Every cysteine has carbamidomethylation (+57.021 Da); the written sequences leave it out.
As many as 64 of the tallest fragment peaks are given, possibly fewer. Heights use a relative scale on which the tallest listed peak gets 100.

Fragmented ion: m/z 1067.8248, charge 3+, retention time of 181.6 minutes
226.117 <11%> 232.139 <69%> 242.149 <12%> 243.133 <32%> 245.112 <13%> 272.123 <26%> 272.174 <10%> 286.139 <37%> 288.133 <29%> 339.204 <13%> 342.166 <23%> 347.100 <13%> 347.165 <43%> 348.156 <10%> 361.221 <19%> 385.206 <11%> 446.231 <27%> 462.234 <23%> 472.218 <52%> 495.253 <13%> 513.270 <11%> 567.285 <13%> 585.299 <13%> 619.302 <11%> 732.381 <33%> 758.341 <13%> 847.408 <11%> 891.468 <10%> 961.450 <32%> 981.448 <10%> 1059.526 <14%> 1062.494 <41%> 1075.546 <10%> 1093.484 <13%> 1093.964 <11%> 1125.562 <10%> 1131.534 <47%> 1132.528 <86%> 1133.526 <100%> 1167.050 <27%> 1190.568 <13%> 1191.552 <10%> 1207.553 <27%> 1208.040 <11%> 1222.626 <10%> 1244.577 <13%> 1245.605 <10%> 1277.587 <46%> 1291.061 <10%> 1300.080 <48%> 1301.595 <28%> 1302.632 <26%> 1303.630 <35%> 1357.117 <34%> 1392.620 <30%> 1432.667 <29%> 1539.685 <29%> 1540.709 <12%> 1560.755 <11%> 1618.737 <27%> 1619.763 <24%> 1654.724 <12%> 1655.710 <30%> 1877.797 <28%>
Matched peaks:
361.22  y3
619.30  y5
732.38  y6
847.41  y7
961.45  y8
1062.49  y9
1190.57  y10
1277.59  y11
1392.62  y12
1539.69  y13
1654.72  y14
1093.48  y19++
1300.08  y22++
1291.06  y22-H2O++
286.14  b3-H2O
472.22  b4-H2O
585.30  b5-H2O
Proposed peptide: TTTWIWNLHADAHDFDSQTNDLEEVSR, probability 99%
Mods: none
Matched intensity: 29%
Neutral mass: 3200.453 Da
Order not shown by the fragments: T1-I5, W6-L8, H9-H13, V25-R27

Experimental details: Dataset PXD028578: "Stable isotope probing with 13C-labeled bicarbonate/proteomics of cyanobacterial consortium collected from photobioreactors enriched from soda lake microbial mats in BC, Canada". Experimental condition: organism: cyanobacterial consortium (Candidatus Phormidium alkaliphilum with heterotrophic bacteria); material: cell pellet; treatment: 13C-bicarbonate (2% 13C); setting: stirred photobioreactor, 16:8 h light:dark. enzyme=trypsin. Data were collected with HCD fragmentation on Q Exactive.